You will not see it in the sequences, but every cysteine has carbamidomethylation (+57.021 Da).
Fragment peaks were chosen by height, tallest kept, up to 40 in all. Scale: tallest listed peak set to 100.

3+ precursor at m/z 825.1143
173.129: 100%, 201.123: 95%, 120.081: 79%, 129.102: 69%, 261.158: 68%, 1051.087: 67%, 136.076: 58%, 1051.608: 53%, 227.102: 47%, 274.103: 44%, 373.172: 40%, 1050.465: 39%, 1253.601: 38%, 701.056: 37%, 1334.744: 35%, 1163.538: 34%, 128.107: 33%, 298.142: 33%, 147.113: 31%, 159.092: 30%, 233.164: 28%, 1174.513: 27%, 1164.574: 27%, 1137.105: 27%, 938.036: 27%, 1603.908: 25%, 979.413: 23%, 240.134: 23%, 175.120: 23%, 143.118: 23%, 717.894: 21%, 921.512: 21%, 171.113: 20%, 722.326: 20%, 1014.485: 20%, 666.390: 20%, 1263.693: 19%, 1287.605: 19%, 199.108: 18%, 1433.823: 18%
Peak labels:
129.102  y1-H2O
136.076  imm. Y
143.118  int. GL-CO
147.113  y1
171.113  int. GL
173.129  a2
199.108  int. PE-CO
201.123  b2
227.102  int. PE
240.134  b3-H2O
261.158  y2
274.103  int. TGD
298.142  int. PEA
373.172  b4
921.512  y8
938.036  y18²⁺
1051.087  y20²⁺
1137.105  y22²⁺
1263.693  y11
1334.744  y12
1433.823  y13
1603.908  y15
Ranking:
- VTGDPEATVGLVAVDKGVYILN(deam)NK, medium
- VTGDPEATVGLVAVDKGVYILNN(deam)K, very low
These differ only in where the modification sits.
Source protein: Complement C3 (LOC127354389, A0A8C4HN87) | Residues: 572-595 | Neutral mass: 2472.321 Da

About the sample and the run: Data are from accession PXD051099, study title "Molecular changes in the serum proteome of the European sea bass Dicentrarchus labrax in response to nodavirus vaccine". Source organism: Dicentrarchus labrax. Sample details: material: blood serum. Digestion was done with trypsin. Recorded on Orbitrap Exploris 480.